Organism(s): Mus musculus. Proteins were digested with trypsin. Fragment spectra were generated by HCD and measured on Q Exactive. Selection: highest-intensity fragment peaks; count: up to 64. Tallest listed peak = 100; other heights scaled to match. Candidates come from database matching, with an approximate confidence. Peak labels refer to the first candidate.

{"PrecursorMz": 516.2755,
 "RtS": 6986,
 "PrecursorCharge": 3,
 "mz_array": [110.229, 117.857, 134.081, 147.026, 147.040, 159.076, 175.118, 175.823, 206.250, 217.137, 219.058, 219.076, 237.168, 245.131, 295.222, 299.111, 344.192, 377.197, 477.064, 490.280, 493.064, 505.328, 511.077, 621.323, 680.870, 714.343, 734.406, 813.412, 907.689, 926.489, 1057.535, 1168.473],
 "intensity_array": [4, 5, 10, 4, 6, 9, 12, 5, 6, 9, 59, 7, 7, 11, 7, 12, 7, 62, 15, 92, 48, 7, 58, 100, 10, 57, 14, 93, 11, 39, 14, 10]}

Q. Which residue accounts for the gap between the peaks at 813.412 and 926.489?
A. The difference is 113.077, which corresponds to leucine or isoleucine (L/I), residue mass 113.084.

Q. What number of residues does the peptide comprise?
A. Peptide length = 13 residues.

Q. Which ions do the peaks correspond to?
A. y1 +R at 175.118 | y3 +MA at 377.197 | y4 +L at 490.280 | y5 +M at 621.323 | y6 +L at 734.406 | y11++ at 680.870 | b6 at 714.343 | b7 +V at 813.412 | b8 +L at 926.489 | b9 +M at 1057.535 | a2 at 159.076 | LM-CO internal at 217.137 | LM internal at 245.131

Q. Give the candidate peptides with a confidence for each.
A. DALREEVLMLMAR, near certain, 99%

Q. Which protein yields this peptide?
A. Small ribosomal subunit protein mS39 (Ptcd3, Q14C51), residues 525 to 537.

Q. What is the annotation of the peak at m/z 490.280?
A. Identity of m/z 490.280: y4 - the last 4 residues (LMAR), charge 1+.

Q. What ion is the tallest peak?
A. The signal at m/z 621.323 corresponds to y5, namely the last 5 residues (MLMAR), charge 1+.